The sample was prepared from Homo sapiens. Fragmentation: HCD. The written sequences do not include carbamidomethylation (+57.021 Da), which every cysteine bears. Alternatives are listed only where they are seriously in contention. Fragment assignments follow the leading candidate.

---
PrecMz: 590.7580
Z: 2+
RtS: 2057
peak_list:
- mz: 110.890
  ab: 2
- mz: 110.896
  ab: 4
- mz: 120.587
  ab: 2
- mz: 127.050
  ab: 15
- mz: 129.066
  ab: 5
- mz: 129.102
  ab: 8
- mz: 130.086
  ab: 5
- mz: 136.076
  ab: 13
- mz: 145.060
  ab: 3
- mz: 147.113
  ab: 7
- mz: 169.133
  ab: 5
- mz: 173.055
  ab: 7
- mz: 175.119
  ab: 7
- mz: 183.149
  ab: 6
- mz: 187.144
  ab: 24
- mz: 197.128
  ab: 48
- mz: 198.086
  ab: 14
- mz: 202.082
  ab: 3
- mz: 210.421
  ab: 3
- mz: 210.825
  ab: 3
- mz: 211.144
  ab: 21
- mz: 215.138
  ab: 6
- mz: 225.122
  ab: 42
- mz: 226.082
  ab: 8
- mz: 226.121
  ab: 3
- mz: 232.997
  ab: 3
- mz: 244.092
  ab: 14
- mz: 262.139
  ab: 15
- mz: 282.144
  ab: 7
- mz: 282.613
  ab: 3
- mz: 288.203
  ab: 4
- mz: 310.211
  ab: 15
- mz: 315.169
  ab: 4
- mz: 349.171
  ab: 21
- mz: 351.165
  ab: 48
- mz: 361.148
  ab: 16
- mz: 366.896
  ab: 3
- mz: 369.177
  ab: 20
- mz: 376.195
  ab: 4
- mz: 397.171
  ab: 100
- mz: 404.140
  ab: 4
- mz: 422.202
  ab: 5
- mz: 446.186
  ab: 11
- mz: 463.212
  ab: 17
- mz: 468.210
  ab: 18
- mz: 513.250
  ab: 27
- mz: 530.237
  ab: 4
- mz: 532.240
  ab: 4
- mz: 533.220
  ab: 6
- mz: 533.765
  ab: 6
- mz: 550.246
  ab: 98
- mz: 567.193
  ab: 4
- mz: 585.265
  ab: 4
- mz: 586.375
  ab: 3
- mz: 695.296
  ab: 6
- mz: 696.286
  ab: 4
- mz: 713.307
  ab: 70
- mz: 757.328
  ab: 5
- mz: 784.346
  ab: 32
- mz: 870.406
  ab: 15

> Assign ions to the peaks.
mz,ion
147.113,y1
262.139,y2
349.171,y3
463.212,y4
550.246,y5
713.307,y6
784.346,y7
225.122,b2
282.144,b3
397.171,b4
468.210,b5
129.102,y1-18
130.086,y1-17
446.186,y4-17
532.240,y5-18
533.220,y5-17
695.296,y6-18
696.286,y6-17
197.128,a2
369.177,a4
145.060,int. GD-28
173.055,int. GD
202.082,int. SN
244.092,int. GDA
404.140,int. SNSD
136.076,imm Y

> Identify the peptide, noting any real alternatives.
(pyro)-QIGDAYSNSDK
Match probability: 99%

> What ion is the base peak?
Ion b4 is the peak at m/z 397.171: the first 4 residues (QIGD), charge 1+.